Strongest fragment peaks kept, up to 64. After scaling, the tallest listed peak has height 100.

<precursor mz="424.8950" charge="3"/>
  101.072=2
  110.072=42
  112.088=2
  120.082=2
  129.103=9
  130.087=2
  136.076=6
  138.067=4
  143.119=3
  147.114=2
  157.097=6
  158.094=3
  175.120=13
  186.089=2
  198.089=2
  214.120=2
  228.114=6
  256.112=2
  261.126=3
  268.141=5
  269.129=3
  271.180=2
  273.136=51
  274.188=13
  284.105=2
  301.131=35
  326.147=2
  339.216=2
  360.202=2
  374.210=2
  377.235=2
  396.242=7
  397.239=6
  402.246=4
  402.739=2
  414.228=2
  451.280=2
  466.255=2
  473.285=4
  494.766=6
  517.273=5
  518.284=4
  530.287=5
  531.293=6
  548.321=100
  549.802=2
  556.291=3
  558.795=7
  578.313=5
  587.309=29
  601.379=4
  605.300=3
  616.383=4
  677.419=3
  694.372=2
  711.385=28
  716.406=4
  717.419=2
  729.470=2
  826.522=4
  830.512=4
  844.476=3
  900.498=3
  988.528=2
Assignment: VGGAGSQDKINAR (0.99)
Modifications: none
Molecular formula: C51H89N19O19
Observed mass: 1271.663 Da
Specificity: one end was not made by the enzyme
Order not fixed by the main ion series: N11-A12
Fragment ions:
| m/z | ion |
|---|---|
| 101.072 | imm Q |
| 112.088 | imm R-NH3 |
| 129.103 | a2 |
| 157.097 | b2 |
| 158.094 | y1-NH3 |
| 175.120 | y1 |
| 186.089 | internal-GGA |
| 214.120 | b3 |
| 360.202 | y3 |
| 414.228 | y7-NH3 2+ |
| 466.255 | y8 2+ |
| 473.285 | y4 |
| 494.766 | y9 2+ |
| 530.287 | y10 2+ |
| 558.795 | y11 2+ |
| 587.309 | y12 2+ |
| 601.379 | y5 |
| 716.406 | y6 |
| 844.476 | y7 |
| 988.528 | y9 |

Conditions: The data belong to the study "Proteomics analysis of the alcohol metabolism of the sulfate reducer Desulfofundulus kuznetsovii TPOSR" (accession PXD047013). Taxonomy: Desulfofundulus sp. TPOSR. Sample details: strain: TPOSR (DSM 110707); genome: GCF_011393055.1; material: cells; treatment: lactate (20 mM) as electron donor; time: mid-exponential phase. Protease: trypsin. How were the spectra acquired? On Orbitrap Exploris 480, using HCD.